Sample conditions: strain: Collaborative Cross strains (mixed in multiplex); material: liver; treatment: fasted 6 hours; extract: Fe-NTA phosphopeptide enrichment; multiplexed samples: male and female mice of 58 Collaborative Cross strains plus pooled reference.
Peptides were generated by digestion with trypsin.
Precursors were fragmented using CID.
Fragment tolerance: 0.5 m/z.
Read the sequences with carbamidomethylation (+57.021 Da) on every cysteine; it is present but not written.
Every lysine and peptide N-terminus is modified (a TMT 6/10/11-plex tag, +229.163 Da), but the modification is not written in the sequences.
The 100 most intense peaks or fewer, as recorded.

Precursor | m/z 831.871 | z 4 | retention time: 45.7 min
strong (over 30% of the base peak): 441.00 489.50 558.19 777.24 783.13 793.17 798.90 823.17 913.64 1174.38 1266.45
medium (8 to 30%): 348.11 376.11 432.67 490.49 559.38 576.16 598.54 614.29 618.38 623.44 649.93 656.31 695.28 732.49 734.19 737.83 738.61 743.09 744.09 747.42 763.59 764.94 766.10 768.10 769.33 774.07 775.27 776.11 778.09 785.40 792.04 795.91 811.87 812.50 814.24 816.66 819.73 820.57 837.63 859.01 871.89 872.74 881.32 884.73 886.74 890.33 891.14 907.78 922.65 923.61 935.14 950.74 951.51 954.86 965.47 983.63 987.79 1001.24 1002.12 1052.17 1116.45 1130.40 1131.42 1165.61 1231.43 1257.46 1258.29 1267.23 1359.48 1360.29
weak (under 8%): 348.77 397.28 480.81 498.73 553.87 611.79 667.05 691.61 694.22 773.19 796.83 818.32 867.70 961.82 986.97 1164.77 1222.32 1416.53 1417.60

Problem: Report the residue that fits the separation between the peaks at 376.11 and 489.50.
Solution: They sit 113.39 apart, and that matches leucine or isoleucine (L/I) (residue mass 113.08).

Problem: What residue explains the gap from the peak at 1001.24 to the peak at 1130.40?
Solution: The gap comes to 129.16. The residue that fits is glutamate (E), residue mass 129.04.

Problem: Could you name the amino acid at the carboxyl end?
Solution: That is lysine (K).

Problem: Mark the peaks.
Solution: 376.11 y1 | 489.50 y2 | 656.31 y3 | 793.17 y4 | 611.79 y9²⁺ | 954.86 y14²⁺ | 694.22 y16³⁺ | 818.32 y19³⁺ | 614.29 b4 | 1001.24 b7 | 1130.40 b8 | 1359.48 b10 | 1416.53 b11 | 777.24 b12²⁺ | 859.01 b13²⁺ | 1052.17 b16²⁺ | 1116.45 b17²⁺ | 1174.38 b18²⁺ | 1266.45 b21²⁺ | 558.19 y3-H3PO4 | 695.28 y4-H3PO4 | 441.00 y7-H3PO4²⁺ | 691.61 y11-H3PO4²⁺ | 913.64 b23-H3PO4³⁺ or b14-H2O²⁺ | 490.49 y2 13C | 559.38 y3-H3PO4 13C | 1131.42 b8 13C | 1360.29 b10 13C | 1417.60 b11 13C

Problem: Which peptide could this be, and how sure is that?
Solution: IAAEEEEENDGHYQEEEDGGAHS[Phospho]LK
Assignment confidence: near certain

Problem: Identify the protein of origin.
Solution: Autophagy-related protein 2 homolog B (Atg2b, Q80XK6), residues 863 to 887.

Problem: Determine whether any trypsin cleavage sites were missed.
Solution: No, none.